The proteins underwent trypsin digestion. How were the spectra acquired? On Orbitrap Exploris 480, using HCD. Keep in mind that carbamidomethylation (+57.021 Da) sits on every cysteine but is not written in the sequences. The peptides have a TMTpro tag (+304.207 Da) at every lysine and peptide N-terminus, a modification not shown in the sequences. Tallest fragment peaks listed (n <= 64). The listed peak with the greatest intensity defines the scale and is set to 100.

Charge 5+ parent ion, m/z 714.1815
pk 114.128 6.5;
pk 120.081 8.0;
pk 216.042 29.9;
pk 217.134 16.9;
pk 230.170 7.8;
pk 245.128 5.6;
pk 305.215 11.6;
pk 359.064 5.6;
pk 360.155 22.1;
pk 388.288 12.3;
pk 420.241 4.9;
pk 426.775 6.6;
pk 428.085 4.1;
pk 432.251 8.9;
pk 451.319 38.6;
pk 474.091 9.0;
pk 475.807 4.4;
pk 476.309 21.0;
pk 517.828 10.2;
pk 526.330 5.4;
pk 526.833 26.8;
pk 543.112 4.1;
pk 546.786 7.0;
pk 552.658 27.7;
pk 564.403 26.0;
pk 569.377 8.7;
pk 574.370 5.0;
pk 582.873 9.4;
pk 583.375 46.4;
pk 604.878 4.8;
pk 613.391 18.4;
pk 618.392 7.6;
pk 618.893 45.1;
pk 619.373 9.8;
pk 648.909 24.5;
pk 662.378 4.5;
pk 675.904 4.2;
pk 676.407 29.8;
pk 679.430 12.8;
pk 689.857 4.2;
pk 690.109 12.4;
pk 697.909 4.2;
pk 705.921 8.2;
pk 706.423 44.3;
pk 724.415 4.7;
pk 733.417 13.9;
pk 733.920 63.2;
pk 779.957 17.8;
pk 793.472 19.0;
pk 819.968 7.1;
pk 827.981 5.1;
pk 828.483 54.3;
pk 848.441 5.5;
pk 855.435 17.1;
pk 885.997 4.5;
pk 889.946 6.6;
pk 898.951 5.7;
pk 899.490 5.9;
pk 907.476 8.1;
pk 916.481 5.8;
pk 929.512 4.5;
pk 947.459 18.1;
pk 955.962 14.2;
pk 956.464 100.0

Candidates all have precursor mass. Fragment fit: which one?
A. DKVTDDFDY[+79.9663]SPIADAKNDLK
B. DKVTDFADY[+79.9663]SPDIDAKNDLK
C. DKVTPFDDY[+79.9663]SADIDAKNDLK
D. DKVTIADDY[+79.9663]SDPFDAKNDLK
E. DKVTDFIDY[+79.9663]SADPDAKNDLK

D.

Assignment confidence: very high
Peak assignments:
120.081	F immonium
216.042	Y(ph) immonium
217.134	PF-CO internal
245.128	PF internal
305.215	tag ion
359.064	DY[+79.9663] internal
360.155	DPF internal
420.241	b1
426.775	b2^2+
451.319	y1
474.091	DDY[+79.9663] internal
476.309	b3^2+
517.828	b4-H2O^2+
526.833	b4^2+
552.658	y9^3+
564.403	y2
574.370	b5-H2O^2+
583.375	b5^2+
604.878	y5-NH3^2+
613.391	y5^2+
618.392	AKN internal
618.893	b6^2+
619.373	DAK internal
648.909	y6^2+
662.378	KND internal
676.407	b7^2+
679.430	y3
697.909	y7-NH3^2+
706.423	y7^2+
733.417	DAKN internal
733.920	b8^2+
779.957	y8^2+
793.472	y4
819.968	y9-NH3^2+
828.483	y9^2+
855.435	b9^2+
885.997	y10^2+
889.946	b10-H2O^2+
898.951	b10^2+
929.512	y11^2+
947.459	b11-H2O^2+
956.464	b11^2+